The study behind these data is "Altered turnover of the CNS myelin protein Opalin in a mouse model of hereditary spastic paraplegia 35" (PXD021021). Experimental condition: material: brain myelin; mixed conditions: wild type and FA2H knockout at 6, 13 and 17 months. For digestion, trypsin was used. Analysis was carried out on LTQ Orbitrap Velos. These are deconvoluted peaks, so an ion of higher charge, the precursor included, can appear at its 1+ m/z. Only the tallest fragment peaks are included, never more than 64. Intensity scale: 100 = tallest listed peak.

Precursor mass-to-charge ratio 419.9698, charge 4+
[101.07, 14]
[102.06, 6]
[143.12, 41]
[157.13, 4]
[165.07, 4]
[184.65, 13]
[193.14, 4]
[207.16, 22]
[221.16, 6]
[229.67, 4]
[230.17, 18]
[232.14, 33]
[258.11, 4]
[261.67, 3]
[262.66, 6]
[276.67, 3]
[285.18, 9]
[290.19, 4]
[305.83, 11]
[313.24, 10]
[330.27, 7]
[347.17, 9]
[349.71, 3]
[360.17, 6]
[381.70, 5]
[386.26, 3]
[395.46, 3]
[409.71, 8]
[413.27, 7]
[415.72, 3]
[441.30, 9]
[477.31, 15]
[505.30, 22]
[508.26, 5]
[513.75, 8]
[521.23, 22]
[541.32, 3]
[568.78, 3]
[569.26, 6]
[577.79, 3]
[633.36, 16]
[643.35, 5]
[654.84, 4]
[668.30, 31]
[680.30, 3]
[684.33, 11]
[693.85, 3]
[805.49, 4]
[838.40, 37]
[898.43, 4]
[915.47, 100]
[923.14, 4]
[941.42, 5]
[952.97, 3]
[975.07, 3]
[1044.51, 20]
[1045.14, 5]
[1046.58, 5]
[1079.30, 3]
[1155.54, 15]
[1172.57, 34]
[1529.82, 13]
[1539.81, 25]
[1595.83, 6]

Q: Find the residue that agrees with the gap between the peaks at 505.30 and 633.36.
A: Taking the difference yields 128.06, in agreement with glutamine (Q), residue mass 128.06.

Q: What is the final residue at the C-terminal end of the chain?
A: Arginine, R.

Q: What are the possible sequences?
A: M(ox)K(tmt)QEPVRTDDGR (99%)

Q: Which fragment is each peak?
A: immonium Q = 101.07, immonium E = 102.06, whole tag = 230.17, y2 = 232.14, int QE = 258.11, y8^3 = 305.83, y3 = 347.17, y6^2 = 360.17, b4^2 = 381.70, y7^2 = 409.71, prec-NH3^4 = 415.72, b2-CH4SO = 441.30, a2 = 477.31, b2 = 505.30, y9-H2O^2 = 513.75, y10-H2O^2 = 577.79, b3 = 633.36, int PVRTDD = 684.33, y8-NH3 = 898.43, y8 = 915.47, y9 = 1044.51, y10-NH3 = 1155.54, y10 = 1172.57, y11 = 1529.82